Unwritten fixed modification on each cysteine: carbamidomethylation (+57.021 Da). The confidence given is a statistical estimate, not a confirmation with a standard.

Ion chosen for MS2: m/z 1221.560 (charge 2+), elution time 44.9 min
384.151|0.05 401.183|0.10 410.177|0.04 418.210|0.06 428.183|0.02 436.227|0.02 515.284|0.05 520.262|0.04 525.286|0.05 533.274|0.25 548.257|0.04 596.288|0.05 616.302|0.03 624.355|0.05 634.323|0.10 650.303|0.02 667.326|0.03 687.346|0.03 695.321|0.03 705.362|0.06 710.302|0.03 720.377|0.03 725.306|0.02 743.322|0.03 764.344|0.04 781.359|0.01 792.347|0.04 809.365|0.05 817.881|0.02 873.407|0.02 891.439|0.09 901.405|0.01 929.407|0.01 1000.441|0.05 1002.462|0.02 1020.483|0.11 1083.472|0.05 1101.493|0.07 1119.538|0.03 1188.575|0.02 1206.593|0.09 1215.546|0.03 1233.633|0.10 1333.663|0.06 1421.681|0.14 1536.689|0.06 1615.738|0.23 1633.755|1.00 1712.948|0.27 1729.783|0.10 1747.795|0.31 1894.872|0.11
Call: WVDFFNPDSQSVEWATPW(+15.99)SK - 70%
Observed mass: 2441.105 Da
Ion assignments: 401.18 (b3), 418.21 (y3-H2O), 436.23 (y3), 533.27 (y4), 548.26 (b4), 616.30 (y5-H2O), 634.32 (y5), 667.33 (a5), 687.35 (y6-H2O), 695.32 (b5), 705.36 (y6), 792.35 (b6-NH3), 809.37 (b6), 891.44 (y7), 1002.46 (y8-H2O), 1020.48 (y8), 1119.54 (y9), 1188.58 (y10-H2O), 1206.59 (y10), 1421.68 (y12), 1536.69 (y13), 1615.74 (y14-H2O), 1633.76 (y14), 1729.78 (y15-H2O), 1747.80 (y15), 1894.87 (y16)

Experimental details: Source species: Arabidopsis thaliana. Sample details: strain: Col-0; time: 2.5 weeks growth; medium: soil, 16 hour photoperiod. Proteins were subjected to digestion with trypsin. Instrument used: Q Exactive.